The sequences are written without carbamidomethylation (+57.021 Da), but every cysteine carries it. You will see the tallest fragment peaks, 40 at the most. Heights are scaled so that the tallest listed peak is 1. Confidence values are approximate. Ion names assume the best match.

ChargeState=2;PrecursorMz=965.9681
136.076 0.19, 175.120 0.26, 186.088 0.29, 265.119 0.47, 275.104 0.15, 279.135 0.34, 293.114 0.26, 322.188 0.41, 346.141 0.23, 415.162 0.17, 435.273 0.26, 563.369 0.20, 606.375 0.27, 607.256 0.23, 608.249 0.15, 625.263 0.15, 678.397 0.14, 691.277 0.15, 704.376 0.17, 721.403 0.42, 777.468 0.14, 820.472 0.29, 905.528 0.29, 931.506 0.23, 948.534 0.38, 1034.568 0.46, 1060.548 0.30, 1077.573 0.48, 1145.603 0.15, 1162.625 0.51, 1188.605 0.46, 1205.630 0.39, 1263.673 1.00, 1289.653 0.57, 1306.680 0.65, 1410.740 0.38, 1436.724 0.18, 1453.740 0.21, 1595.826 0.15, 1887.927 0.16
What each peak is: y1+ 175.120 | y2+ 322.188 | y3+ 435.273 | y4+ 606.375 | y5+ 721.403 | y6+ 820.472 | y7+ 948.534 | y8+ 1077.573 | y9+ 1205.630 | y10+ 1306.680 | y11+ 1453.740 | b2+ 293.114 | b5+ 625.263 | y5-NH3+ 704.376 | y7-NH3+ 931.506 | y8-NH3+ 1060.548 | y9-NH3+ 1188.605 | y10-NH3+ 1289.653 | y11-NH3+ 1436.724 | b2-H2O+ 275.104 | b3-H2O+ 346.141 | b5-H2O+ 607.256 | a2+ 265.119 | internal-AN 186.088 | immonium Y 136.076 | b5-H2O+ isotope 608.249
Peptide: EYANFTQEQVDK[+43.0058]IFR
Probability: 90%
Theoretical neutral mass: 1929.9221 Da | Mass error: -0.2 ppm | Intensity explained: 65% | Bonds covered: 12 of 14 | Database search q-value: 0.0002 | Neutral mass: 1929.922 Da | Residues whose order the peaks leave open: E1-Y2, A3-N4

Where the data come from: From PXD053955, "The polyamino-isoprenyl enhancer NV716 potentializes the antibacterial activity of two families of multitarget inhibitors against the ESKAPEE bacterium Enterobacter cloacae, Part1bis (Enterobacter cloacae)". Taxon: Enterobacter cloacae. Recorded for this sample: strain: ATCC 23355; material: cell lysate; extract: streptavidin enrichment of click-labelled proteins. The peptides result from digestion with trypsin. The mass spectrometer was Q Exactive Plus. Peaks come from MaxQuant's processed lists, in which most multiply charged fragments are given as 1+.